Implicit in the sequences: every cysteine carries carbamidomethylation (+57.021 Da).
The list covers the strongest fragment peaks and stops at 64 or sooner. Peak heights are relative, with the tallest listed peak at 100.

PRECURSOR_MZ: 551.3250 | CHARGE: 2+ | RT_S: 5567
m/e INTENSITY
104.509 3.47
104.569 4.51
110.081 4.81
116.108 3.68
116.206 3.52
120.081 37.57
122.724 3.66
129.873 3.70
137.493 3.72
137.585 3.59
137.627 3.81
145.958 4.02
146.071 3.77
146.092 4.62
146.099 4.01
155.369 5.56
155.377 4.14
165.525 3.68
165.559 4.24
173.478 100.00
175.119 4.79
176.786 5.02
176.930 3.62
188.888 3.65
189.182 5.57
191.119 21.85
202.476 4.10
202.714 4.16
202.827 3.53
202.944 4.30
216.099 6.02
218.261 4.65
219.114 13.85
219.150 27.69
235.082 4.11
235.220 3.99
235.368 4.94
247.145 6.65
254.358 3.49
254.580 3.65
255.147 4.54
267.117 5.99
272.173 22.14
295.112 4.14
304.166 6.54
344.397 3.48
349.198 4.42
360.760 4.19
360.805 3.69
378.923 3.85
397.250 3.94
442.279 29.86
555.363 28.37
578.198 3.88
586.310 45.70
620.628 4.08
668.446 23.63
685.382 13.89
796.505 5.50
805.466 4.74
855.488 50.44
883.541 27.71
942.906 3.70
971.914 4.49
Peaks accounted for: 175.119: y1 +R; 272.173: y2 +P; 442.279: y4 +GI; 555.363: y5 +L; 668.446: y6 +L; 796.505: y7 +Q; 883.541: y8 +S; 219.114: b2 +AF; 255.147: y2-NH3; 191.119: a2; 120.081: imm F
Proposed peptide: AFSQLLGIPR - 99%
Chemical formula: C51H84N14O13; Calculated mass: 1100.6342 Da; Mass error: +1.1 ppm; Share of listed intensity explained: 33%; Source protein: Response regulator/sensory box/GGDEF domain/EAL domain protein (DVU_0408, Q72F10); Protein positions: 196-205; Precursor neutral mass: 1100.635 Da; Residues the ladder does not order: A1-F2, G7-I8
Likely interfering peptide: FVGLVPAGWR, 2+, precursor 551.31. Ions: 247.145: b2; 304.166: b3; 586.310: y5; 685.382: y6; 855.488: y8

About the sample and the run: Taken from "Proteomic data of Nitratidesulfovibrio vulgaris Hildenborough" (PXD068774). Organism: Nitratidesulfovibrio vulgaris str. Hildenborough. Digestion protease: trypsin. These are HCD spectra acquired on Orbitrap Fusion.